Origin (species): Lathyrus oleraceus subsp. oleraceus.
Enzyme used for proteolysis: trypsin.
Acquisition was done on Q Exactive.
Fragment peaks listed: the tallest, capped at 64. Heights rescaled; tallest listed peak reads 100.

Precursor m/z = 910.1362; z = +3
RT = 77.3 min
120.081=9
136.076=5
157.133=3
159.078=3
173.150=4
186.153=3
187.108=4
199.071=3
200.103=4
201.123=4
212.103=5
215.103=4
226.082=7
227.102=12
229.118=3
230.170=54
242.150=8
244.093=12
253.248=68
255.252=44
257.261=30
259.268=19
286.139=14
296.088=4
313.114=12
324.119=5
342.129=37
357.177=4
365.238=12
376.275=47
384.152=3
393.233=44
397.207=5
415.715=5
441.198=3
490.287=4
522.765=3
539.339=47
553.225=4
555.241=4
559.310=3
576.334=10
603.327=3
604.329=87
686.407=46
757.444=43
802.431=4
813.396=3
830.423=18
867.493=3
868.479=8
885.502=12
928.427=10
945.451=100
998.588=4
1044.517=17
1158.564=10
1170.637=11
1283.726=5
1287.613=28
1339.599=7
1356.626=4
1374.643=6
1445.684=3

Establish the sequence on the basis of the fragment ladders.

From precursor m/z 910.1362 and charge 3+, the neutral mass comes to 2727.387 Da.

y series, read from the C-terminus, beginning at water plus a proton (19.018):
y1 376.275: +357.257 = K(+229.16)
y2 539.339: +163.064 = Y
y3 686.407: +147.068 = F
y4 757.444: +71.037 = A
y5 885.502: +128.058 = Q
y6 998.588: +113.086 = L/I
y8 1170.637: +172.049 = a mass that would fit D + G
y9 1283.726: +113.089 = L/I
Last y ion to whole peptide (MH+): 1444.67 = a gap that this step does not resolve

b ladder (N-terminus first), start = proton (1.007):
b1 393.233: +392.226 = Y with the terminal +229.16
b2 490.287: +97.054 = P
b3 604.329: +114.042 = N
b5 830.423: +226.094 = a mass that would fit E + P
b6 945.451: +115.028 = D
b7 1044.517: +99.066 = V
b8 1158.564: +114.047 = N
b9 1287.613: +129.049 = E
b10 1374.643: +87.030 = S
b11 1445.684: +71.041 = A

These steps get as far as [TMT6plex]-YPN[226.094]DVNESAL[172.049]LQAFYK[TMT6plex], leaving the gaps open. L is written for L/I.

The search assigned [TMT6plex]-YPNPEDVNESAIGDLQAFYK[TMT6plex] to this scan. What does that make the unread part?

226.094: PE, 226.095 by calculation
172.049: GD, 172.048 by calculation
Peptide mass: 2727.380 Da (calculated).

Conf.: very high
Peak labels:
ion	m/z
y1	376.275
y2	539.339
y3	686.407
y4	757.444
y5	885.502
y6	998.588
y8	1170.637
y9	1283.726
b1	393.233
b2	490.287
b3	604.329
b5	830.423
b6	945.451
b7	1044.517
b8	1158.564
b9	1287.613
b10	1374.643
b11	1445.684
y5-NH3	868.479
b5-NH3	813.396
b6-NH3	928.427
b10-H2O	1356.626
a1	365.238
a3	576.334
a5	802.431
internal SA	159.078
internal DV-CO	187.108
internal QA	200.103
internal DL-CO	201.123
internal PN	212.103
internal DV	215.103
internal NE-H2O	226.082
internal PE	227.102
internal DL	229.118
internal LQ	242.150
internal NE	244.093
internal IGD	286.139
internal PED-H2O	324.119
internal PED	342.129
internal DLQ	357.177
internal PEDV	441.198
internal PNPED	553.225
internal PEDVN	555.241
immonium F	120.081
immonium Y	136.076
whole tag	230.170